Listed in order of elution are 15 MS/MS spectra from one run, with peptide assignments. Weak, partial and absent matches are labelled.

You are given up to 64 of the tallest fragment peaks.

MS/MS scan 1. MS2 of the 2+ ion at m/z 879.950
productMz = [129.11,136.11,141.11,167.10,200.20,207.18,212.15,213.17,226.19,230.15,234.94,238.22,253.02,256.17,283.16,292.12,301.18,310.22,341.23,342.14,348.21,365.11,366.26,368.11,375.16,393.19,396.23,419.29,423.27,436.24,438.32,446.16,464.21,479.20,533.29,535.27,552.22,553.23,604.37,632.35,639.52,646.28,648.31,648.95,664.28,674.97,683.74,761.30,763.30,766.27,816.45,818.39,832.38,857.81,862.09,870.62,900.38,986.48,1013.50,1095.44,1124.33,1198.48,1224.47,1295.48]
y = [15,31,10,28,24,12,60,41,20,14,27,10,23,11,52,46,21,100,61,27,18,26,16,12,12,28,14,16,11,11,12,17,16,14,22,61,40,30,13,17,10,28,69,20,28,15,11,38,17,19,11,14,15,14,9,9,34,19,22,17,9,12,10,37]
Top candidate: GTAYAPGQLHVEPKPH[Carbamidomethyl]
Posterior probability: 70%
Could also be: none of these (30%)
Neutral mass: 1757.885 Da
What each peak is: 310.22 -> y2, 438.32 -> y3, 535.27 -> y4, 664.28 -> y5, 763.30 -> y6, 900.38 -> y7, 1013.50 -> y8, 1198.48 -> y10, 1295.48 -> y11, 648.31 -> y11^2, 683.74 -> y12^2, 230.15 -> b3, 393.19 -> b4, 464.21 -> b5, 1095.44 -> b11, 1224.47 -> b12, 292.12 -> y2-18, 646.28 -> y5-18, 141.11 -> b2-18, 212.15 -> b3-18, 375.16 -> b4-18, 446.16 -> b5-18, 365.11 -> a4, 436.24 -> a5, 533.29 -> a6, 136.11 -> immonium Y

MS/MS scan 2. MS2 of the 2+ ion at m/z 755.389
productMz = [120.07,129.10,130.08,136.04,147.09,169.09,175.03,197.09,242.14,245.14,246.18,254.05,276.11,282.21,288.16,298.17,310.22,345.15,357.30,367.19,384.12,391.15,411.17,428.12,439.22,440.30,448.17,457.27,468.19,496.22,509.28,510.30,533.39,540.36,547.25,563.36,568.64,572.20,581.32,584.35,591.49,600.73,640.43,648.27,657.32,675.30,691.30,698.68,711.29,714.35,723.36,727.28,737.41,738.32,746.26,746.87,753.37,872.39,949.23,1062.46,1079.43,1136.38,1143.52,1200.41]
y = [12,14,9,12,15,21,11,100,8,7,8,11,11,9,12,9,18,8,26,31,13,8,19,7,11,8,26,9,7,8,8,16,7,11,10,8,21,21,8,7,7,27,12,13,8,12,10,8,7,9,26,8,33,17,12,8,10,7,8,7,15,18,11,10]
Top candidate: [Delta:H(2)C(2)]-IGIGPSSSHTVGPM[Oxidation]K
Posterior probability: 85%
Could also be: none of these (15%)
Modifications: an acetaldehyde adduct on the N-terminus and oxidation on M14
Theoretical neutral mass: 1508.7657 Da
Neutral mass: 1508.763 Da
What each peak is: 147.09 -> y1, 391.15 -> y3, 448.17 -> y4, 547.25 -> y5, 648.27 -> y6, 872.39 -> y8, 1143.52 -> y11, 572.20 -> y11^2, 1200.41 -> y12, 600.73 -> y12^2, 657.32 -> y13^2, 197.09 -> b2, 310.22 -> b3, 367.19 -> b4, 1062.46 -> b11, 129.10 -> y1-18, 276.11 -> y2-18, 563.36 -> y11-18^2, 533.39 -> b6-18, 169.09 -> a2, 282.21 -> a3, 746.26 -> precursor-18^2

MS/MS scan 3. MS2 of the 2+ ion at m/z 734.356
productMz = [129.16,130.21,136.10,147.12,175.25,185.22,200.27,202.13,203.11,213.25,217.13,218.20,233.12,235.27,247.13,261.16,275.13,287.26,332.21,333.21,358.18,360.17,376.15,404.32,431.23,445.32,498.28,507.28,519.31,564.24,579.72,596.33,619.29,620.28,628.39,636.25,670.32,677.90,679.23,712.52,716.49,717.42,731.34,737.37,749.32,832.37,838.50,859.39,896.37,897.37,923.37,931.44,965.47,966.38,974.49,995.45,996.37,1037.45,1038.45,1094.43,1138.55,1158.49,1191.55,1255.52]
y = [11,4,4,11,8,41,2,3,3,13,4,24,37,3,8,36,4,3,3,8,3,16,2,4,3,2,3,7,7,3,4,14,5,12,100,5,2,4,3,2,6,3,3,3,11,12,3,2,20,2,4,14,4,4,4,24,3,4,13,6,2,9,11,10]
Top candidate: IVPYVM[Oxidation]ETGEN[Deamidated]AK
Posterior probability: 98%
Modifications: oxidation on M6 and deamidation on N11
Theoretical neutral mass: 1466.6963 Da
Neutral mass: 1466.697 Da
What each peak is: 147.12 -> y1, 218.20 -> y2, 333.21 -> y3, 519.31 -> y5, 620.28 -> y6, 749.32 -> y7, 896.37 -> y8, 995.45 -> y9, 498.28 -> y9^2, 1158.49 -> y10, 579.72 -> y10^2, 1255.52 -> y11, 628.39 -> y11^2, 677.90 -> y12^2, 213.25 -> b2, 129.16 -> y1-18, 731.34 -> y7-18, 931.44 -> b8-18, 185.22 -> a2, 445.32 -> a4, 136.10 -> immonium Y, 897.37 -> y8 M+1, 996.37 -> y9 M+1

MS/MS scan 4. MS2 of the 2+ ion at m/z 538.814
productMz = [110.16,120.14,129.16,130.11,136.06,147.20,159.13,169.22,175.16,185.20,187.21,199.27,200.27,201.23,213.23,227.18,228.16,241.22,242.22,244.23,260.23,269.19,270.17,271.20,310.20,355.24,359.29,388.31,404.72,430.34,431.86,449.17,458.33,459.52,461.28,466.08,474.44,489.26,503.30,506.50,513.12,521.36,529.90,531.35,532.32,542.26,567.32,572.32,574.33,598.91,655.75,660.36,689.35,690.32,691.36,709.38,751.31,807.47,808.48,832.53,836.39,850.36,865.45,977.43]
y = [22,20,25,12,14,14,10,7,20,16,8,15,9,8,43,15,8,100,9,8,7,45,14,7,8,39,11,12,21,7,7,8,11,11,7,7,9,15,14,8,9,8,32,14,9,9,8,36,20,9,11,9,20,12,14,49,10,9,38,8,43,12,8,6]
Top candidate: [Delta:H(2)C(2)]-ELVHNVALR
Posterior probability: 70%
Could also be: none of these (30%)
Neutral mass: 1075.613 Da
What each peak is: 175.16 -> y1, 359.29 -> y3, 458.33 -> y4, 572.32 -> y5, 709.38 -> y6, 355.24 -> y6^2, 808.48 -> y7, 404.72 -> y7^2, 461.28 -> y8^2, 269.19 -> b2, 310.20 -> b5^2, 241.22 -> a2, 529.90 -> precursor-18^2, 110.16 -> immonium H

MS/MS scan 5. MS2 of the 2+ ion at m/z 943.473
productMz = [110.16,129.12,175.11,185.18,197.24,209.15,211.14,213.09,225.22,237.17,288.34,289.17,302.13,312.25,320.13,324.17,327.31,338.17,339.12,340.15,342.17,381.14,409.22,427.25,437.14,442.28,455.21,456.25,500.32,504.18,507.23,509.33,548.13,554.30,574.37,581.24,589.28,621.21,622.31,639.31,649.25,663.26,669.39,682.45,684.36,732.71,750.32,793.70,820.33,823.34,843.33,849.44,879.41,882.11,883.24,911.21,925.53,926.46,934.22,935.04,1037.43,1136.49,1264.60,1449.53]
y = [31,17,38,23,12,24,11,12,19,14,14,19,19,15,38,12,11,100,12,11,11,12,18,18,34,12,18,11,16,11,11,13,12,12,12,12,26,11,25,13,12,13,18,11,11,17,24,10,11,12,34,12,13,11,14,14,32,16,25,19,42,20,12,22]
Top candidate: LSHVGQQVTLC[Carbamidomethyl]GW[Dioxidation]VNR
Posterior probability: 80%
Could also be: none of these (20%)
Neutral mass: 1884.931 Da
What each peak is: 175.11 -> y1, 289.17 -> y2, 663.26 -> y5, 823.34 -> y6, 1037.43 -> y8, 1136.49 -> y9, 1264.60 -> y10, 1449.53 -> y12, 843.33 -> y14^2, 338.17 -> b3, 437.14 -> b4, 622.31 -> b6, 750.32 -> b7, 849.44 -> b8, 589.28 -> y4-17, 320.13 -> b3-18, 409.22 -> a4, 110.16 -> immonium H

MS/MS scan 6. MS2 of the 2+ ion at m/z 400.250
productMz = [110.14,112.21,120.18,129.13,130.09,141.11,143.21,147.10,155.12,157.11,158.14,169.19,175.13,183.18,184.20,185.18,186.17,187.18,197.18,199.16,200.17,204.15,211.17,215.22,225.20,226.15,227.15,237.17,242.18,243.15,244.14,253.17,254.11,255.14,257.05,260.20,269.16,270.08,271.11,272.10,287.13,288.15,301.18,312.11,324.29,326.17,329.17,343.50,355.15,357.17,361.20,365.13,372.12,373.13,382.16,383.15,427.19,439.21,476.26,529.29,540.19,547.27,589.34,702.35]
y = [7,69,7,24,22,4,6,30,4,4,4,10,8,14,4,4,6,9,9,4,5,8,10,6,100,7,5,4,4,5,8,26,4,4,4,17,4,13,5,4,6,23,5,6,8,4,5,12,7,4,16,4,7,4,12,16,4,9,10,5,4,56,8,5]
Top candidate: [Delta:H(2)C(2)]-LIADTLK
Posterior probability: 85%
Could also be: none of these (15%)
Modifications: an acetaldehyde adduct on the N-terminus
Theoretical neutral mass: 798.4851 Da
Neutral mass: 798.485 Da
What each peak is: 147.10 -> y1, 260.20 -> y2, 361.20 -> y3, 476.26 -> y4, 547.27 -> y5, 253.17 -> b2, 324.29 -> b3, 439.21 -> b4, 540.19 -> b5, 129.13 -> y1-18, 242.18 -> y2-18, 243.15 -> y2-17, 529.29 -> y5-18, 112.21 -> a1, 225.20 -> a2

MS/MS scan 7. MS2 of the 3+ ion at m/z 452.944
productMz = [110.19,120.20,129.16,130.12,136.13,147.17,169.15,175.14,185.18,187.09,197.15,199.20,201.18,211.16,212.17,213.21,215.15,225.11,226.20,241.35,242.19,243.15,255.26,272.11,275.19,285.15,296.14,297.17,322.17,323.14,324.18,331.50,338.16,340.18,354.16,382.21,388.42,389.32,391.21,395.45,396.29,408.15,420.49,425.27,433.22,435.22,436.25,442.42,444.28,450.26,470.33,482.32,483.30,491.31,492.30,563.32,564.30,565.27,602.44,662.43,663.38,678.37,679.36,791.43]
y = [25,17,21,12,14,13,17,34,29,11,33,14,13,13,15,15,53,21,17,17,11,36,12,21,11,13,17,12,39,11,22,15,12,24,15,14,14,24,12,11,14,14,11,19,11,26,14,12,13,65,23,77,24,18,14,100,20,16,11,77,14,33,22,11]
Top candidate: SVAHVALPVPLPR picked at isotope +1
Posterior probability: 99%
Modifications: none
Theoretical neutral mass: 1354.8085 Da
Neutral mass: 1355.810 Da (M+1 peak)
What each peak is: 175.14 -> y1, 272.11 -> y2, 482.32 -> y4, 791.43 -> y7, 396.29 -> y7^2, 187.09 -> b2, 388.42 -> b8^2, 563.32 -> y5-18, 340.18 -> y6^2 or b7^2, 678.37 -> y6 or b7, 110.19 -> immonium H, 483.30 -> y4 M+1

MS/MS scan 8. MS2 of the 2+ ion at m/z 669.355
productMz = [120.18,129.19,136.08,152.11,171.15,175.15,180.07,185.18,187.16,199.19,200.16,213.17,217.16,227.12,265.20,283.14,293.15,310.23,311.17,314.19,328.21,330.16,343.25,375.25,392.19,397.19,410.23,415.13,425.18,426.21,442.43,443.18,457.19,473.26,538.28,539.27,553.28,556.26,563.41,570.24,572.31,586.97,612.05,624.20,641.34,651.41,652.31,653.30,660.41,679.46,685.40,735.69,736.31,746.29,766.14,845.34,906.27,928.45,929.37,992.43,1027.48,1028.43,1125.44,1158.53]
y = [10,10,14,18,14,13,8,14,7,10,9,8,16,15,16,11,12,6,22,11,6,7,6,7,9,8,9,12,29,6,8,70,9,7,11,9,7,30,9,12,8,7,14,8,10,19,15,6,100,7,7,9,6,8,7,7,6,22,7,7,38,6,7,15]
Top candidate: [Acetyl]-HMVNELVANLR
Posterior probability: 75%
Could also be: none of these (25%)
Neutral mass: 1336.695 Da
What each peak is: 175.15 -> y1, 473.26 -> y4, 572.31 -> y5, 685.40 -> y6, 343.25 -> y6^2, 928.45 -> y8, 1027.48 -> y9, 1158.53 -> y10, 180.07 -> b1, 311.17 -> b2, 410.23 -> b3, 766.14 -> b6, 293.15 -> b2-18, 392.19 -> b3-18, 152.11 -> a1, 283.14 -> a2, 660.41 -> precursor-18^2, 929.37 -> y8 M+1, 1028.43 -> y9 M+1

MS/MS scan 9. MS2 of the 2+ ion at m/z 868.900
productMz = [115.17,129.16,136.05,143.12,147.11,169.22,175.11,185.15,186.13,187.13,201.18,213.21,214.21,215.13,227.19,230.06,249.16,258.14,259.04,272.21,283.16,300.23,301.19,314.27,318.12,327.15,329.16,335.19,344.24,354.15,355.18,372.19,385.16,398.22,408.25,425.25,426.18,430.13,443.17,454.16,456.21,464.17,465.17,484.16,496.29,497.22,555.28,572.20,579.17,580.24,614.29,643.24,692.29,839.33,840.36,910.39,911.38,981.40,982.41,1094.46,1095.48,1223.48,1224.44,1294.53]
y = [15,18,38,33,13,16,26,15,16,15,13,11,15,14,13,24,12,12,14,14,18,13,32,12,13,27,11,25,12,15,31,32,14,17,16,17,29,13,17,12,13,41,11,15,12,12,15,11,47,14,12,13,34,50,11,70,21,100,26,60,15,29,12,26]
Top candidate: AAAN[Deamidated]NAELAAFIDEC[Carbamidomethyl]R
Posterior probability: 90%
Modifications: deamidation on N4 and carbamidomethylation on C15
Theoretical neutral mass: 1735.7835 Da
Neutral mass: 1735.785 Da
What each peak is: 175.11 -> y1, 335.19 -> y2, 464.17 -> y3, 579.17 -> y4, 692.29 -> y5, 839.33 -> y6, 910.39 -> y7, 981.40 -> y8, 1094.46 -> y9, 1223.48 -> y10, 1294.53 -> y11, 143.12 -> b2, 214.21 -> b3, 329.16 -> b4, 443.17 -> b5, 643.24 -> b7, 318.12 -> y2-17, 425.25 -> b5-18, 426.18 -> b5-17, 497.22 -> b6-17, 115.17 -> a2, 186.13 -> a3, 301.19 -> a4, 465.17 -> y3 M+1, 580.24 -> y4 M+1, 840.36 -> y6 M+1, 911.38 -> y7 M+1, 982.41 -> y8 M+1, 1095.48 -> y9 M+1, 1224.44 -> y10 M+1

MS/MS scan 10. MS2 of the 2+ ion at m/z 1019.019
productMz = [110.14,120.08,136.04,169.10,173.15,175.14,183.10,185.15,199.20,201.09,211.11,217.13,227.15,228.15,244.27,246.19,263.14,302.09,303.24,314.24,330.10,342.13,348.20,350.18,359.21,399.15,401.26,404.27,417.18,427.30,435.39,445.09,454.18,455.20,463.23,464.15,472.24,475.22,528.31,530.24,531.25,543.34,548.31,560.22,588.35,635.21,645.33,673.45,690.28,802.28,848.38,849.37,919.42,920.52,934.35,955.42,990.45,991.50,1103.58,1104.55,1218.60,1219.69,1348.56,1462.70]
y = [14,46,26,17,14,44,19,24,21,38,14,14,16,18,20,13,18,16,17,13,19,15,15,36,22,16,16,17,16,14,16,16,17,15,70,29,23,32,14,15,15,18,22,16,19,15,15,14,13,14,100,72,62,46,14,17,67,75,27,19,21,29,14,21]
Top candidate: LSFDINEDIAAPYIATGAR
Posterior probability: 99%
Modifications: none
Theoretical neutral mass: 2036.0215 Da
Neutral mass: 2036.023 Da
What each peak is: 175.14 -> y1, 246.19 -> y2, 303.24 -> y3, 404.27 -> y4, 475.22 -> y5, 588.35 -> y6, 848.38 -> y8, 919.42 -> y9, 990.45 -> y10, 1103.58 -> y11, 1218.60 -> y12, 201.09 -> b2, 348.20 -> b3, 463.23 -> b4, 690.28 -> b6, 934.35 -> b8, 228.15 -> y2-18, 183.10 -> b2-18, 330.10 -> b3-18, 445.09 -> b4-18, 802.28 -> b7-17, 173.15 -> a2, 548.31 -> a5, 120.08 -> immonium F, 136.04 -> immonium Y, 464.15 -> b4 M+1, 920.52 -> y9 M+1, 1104.55 -> y11 M+1

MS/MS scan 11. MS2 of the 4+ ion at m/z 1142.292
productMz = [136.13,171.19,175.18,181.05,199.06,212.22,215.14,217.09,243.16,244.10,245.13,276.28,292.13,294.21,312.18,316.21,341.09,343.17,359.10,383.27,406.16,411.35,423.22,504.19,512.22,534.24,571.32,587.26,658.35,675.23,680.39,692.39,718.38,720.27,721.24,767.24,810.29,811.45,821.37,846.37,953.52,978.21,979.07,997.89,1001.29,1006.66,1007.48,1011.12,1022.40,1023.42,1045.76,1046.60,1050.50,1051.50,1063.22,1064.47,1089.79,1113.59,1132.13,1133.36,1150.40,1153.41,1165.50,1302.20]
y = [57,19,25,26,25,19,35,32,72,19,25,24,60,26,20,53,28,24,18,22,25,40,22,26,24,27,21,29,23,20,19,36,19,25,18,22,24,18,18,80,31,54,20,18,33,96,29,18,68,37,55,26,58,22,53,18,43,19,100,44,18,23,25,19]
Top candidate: TDVVNYC[Carbamidomethyl]TEAPFMQTLC[Carbamidomethyl]PTLVLGPGSINQAHQPDEYLETR picked at isotope +1
Posterior probability: 85%
Could also be: none of these (15%)
Modifications: carbamidomethylation on C7 and carbamidomethylation on C17
Theoretical neutral mass: 4564.1349 Da
Neutral mass: 4565.139 Da (M+1 peak)
What each peak is: 175.18 -> y1, 276.28 -> y2, 1022.40 -> y8, 978.21 -> y17^2, 1006.66 -> y18^2, 1063.22 -> y19^2, 217.09 -> b2, 316.21 -> b3, 692.39 -> b6, 953.52 -> b8, 1153.41 -> b10, 512.22 -> b5-17 or y8^2, 1064.47 -> b9-18 or b18^2, 136.13 -> immonium Y, 1023.42 -> y8 M+1

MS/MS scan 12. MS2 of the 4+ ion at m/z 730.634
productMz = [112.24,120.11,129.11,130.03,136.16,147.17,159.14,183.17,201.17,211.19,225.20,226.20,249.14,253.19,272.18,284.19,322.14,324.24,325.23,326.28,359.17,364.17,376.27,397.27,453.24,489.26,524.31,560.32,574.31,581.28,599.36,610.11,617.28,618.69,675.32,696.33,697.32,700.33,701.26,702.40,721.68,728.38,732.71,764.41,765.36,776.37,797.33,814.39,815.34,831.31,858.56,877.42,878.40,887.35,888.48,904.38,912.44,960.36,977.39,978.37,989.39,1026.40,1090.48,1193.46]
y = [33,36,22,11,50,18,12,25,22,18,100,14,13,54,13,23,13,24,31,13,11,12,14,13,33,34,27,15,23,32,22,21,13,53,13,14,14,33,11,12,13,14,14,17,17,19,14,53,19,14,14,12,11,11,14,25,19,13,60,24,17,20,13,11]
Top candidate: [Delta:H(2)C(2)]-LLAEAGFTADKPLTFDLLYNTSDLHK
Posterior probability: 90%
Modifications: an acetaldehyde adduct on the N-terminus
Theoretical neutral mass: 2918.5066 Da
Neutral mass: 2918.507 Da
What each peak is: 147.17 -> y1, 284.19 -> y2, 397.27 -> y3, 599.36 -> y5, 700.33 -> y6, 814.39 -> y7, 977.39 -> y8, 489.26 -> y8^2, 1090.48 -> y9, 253.19 -> b2, 324.24 -> b3, 453.24 -> b4, 524.31 -> b5, 581.28 -> b6, 728.38 -> b7, 129.11 -> y1-18, 797.33 -> y7-17, 112.24 -> a1, 225.20 -> a2, 120.11 -> immonium F, 136.16 -> immonium Y, 701.26 -> y6 M+1, 815.34 -> y7 M+1, 978.37 -> y8 M+1

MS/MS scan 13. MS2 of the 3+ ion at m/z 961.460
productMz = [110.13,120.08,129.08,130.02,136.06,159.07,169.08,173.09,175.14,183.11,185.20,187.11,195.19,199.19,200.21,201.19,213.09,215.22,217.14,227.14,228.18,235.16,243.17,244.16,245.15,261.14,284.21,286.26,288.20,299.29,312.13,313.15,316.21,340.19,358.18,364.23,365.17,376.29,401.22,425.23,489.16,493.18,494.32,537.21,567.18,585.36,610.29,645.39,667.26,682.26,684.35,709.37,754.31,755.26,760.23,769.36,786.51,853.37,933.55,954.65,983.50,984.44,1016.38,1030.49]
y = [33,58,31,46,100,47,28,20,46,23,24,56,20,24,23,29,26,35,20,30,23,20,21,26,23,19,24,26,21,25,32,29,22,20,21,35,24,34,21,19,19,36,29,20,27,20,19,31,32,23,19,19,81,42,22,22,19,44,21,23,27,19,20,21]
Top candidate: none found
Neutral mass: 2881.358 Da

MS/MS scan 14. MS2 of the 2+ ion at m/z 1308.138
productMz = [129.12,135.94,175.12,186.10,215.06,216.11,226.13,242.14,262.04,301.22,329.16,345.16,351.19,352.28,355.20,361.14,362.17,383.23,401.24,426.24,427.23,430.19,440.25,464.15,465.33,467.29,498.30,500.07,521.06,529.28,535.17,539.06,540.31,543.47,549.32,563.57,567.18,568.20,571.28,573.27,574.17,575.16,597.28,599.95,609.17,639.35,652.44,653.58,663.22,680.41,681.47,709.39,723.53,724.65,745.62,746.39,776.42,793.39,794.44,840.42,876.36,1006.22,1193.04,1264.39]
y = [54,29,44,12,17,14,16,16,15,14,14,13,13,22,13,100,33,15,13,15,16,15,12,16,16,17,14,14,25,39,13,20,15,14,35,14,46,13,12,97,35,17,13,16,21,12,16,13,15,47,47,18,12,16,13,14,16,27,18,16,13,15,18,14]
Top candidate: NTITHIIPDGLNFMATWDPDWR picked at isotope +2
Posterior probability: 90%
Modifications: none
Theoretical neutral mass: 2612.2482 Da
Neutral mass: 2614.261 Da (M+2 peak)
What each peak is: 175.12 -> y1, 361.14 -> y2, 573.27 -> y4, 216.11 -> b2, 329.16 -> b3, 430.19 -> b4, 567.18 -> b5, 680.41 -> b6, 793.39 -> b7, 549.32 -> b5-18, 663.22 -> b6-17, 776.42 -> b7-17, 301.22 -> a3, 652.44 -> a6, 362.17 -> y2 M+1, 568.20 -> b5 M+1, 574.17 -> y4 M+1

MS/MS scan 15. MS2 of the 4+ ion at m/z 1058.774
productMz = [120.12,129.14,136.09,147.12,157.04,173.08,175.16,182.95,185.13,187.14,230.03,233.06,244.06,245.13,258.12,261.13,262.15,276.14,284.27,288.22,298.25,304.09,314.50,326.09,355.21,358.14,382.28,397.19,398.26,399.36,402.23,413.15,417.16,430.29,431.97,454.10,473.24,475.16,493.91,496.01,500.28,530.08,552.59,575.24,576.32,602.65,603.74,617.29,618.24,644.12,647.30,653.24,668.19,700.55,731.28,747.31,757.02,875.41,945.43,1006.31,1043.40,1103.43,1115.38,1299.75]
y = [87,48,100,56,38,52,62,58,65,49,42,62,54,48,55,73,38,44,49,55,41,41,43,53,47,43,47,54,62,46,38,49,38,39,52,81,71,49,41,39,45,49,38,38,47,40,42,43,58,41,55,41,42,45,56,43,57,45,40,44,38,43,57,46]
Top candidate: LFADEGINVM[Oxidation]LVGDSLGMTIQGHDSTLPVTVEDIAYHTR picked at isotope +1
Posterior probability: 45%
Could also be: LFADEGINVMLVGDSLGM[Oxidation]TIQGHDSTLPVTVEDIAYHTR picked at isotope +1 (40%)
These differ only in where the modification sits.
Neutral mass: 4231.067 Da (M+1 peak)
What each peak is, assuming the first: 175.16 -> y1, 276.14 -> y2, 413.15 -> y3, 647.30 -> y5, 875.41 -> y7, 1103.43 -> y9, 261.13 -> b2, 157.04 -> y1-18, 233.06 -> a2, 304.09 -> a3, 576.32 -> y4 or b5, 120.12 -> immonium F, 136.09 -> immonium Y

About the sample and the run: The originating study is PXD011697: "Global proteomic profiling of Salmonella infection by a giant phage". Source organism: Salmonella phage SPN3US. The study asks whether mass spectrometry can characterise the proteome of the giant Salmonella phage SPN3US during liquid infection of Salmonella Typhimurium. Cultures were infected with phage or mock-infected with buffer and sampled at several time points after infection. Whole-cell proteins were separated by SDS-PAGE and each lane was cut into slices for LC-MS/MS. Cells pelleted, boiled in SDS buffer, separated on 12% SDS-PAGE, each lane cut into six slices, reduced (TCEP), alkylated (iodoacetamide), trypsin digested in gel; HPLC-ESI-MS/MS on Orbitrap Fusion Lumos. Sample conditions: material: cells; medium: M9CA medium with glucose. Digested with trypsin. Acquired on Orbitrap Fusion Lumos. Fragment m/z values are accurate only to about 0.5.